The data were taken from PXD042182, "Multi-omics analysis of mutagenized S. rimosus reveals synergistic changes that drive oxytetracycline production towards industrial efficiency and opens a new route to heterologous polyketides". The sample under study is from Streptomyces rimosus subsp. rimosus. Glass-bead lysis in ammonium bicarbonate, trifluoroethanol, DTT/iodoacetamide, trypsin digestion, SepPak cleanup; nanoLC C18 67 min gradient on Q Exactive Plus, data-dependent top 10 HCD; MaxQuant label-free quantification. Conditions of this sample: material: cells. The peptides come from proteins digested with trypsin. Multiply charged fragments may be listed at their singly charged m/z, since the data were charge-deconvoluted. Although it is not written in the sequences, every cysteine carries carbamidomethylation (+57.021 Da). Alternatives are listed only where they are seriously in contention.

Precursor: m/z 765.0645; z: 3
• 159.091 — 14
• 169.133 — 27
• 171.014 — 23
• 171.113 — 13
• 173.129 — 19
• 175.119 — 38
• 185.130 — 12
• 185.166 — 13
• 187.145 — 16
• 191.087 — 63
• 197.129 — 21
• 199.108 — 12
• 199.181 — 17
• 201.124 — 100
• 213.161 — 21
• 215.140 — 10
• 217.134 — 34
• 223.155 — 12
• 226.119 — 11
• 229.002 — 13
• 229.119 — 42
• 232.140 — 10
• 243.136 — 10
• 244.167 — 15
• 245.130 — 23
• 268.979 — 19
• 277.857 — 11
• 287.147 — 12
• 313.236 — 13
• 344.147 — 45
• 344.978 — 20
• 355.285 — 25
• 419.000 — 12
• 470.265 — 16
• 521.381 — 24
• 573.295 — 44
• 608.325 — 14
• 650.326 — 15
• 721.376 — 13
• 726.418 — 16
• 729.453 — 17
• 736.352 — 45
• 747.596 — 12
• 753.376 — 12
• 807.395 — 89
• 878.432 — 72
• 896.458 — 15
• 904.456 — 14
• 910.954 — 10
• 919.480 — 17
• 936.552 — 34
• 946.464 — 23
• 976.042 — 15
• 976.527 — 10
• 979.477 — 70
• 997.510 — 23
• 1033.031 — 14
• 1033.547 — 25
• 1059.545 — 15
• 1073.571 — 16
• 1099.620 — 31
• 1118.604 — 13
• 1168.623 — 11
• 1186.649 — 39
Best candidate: DLDLLRPIYSQTAAYGHFGR
Certainty: confident, 99%
Precursor mass error: +2.9 ppm
Protein match: S-adenosylmethionine synthase (metK, A0ABY3ZBU8)
Residues: 361-380
Neutral mass: 2292.172 Da
Order taken from the database: D1-L2, L4-R6, P7-I8, G16-F18
Peak assignments: 175.119 y1 | 232.140 y2 | 573.295 y5 | 287.147 y5(2+) | 736.352 y6 | 807.395 y7 | 878.432 y8 | 979.477 y9 | 1033.031 y18(2+) | 229.119 b2 | 344.147 b3 | 726.418 b6 | 936.552 b8 | 1099.620 b9 | 1186.649 b10 | 1168.623 b10-18 | 201.124 a2